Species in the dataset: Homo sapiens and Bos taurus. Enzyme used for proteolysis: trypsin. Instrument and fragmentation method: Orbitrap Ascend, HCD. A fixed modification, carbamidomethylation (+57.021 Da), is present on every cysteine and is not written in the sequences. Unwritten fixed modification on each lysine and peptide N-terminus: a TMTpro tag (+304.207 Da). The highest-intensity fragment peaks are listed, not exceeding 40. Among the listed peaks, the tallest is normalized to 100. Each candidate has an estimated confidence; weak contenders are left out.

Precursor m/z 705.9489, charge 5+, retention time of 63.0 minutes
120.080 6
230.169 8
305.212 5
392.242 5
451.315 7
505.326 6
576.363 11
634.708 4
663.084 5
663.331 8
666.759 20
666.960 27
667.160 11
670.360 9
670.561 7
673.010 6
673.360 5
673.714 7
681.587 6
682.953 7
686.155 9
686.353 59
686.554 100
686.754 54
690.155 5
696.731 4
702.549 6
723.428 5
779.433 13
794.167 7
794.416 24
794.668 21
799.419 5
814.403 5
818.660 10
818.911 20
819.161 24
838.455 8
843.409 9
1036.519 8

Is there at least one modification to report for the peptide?
Yes, specifically phosphorylation on S6 and phosphorylation on S9.

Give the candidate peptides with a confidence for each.
SLAFDS[Phospho]EHS[Phospho]ADEKEKPCAK, high, 99%

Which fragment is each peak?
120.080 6 imm. F
230.169 8 ?
305.212 5 cleaved tag
392.242 5 b1
451.315 7 y1
505.326 6 b2
576.363 11 b3
634.708 4 y8^3
663.084 5 ?
663.331 8 ?
666.759 20 ?
666.960 27 ?
667.160 11 ?
670.360 9 ?
670.561 7 ?
673.010 6 ?
673.360 5 ?
673.714 7 ?
681.587 6 ?
682.953 7 ?
686.155 9 ?
686.353 59 parent-H3PO4^5
686.554 100 parent-H3PO4^5 isotope
686.754 54 parent-H3PO4^5 2nd isotope
690.155 5 ?
696.731 4 y10^3
702.549 6 parent-NH3^5
723.428 5 b4
779.433 13 y4
794.167 7 ?
794.416 24 ?
794.668 21 ?
799.419 5 ?
814.403 5 ?
818.660 10 ?
818.911 20 ?
819.161 24 ?
838.455 8 b5
843.409 9 ?
1036.519 8 b7-H3PO4

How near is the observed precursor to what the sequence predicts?
The error is -9.2 ppm relative to the theoretical m/z of 705.9554.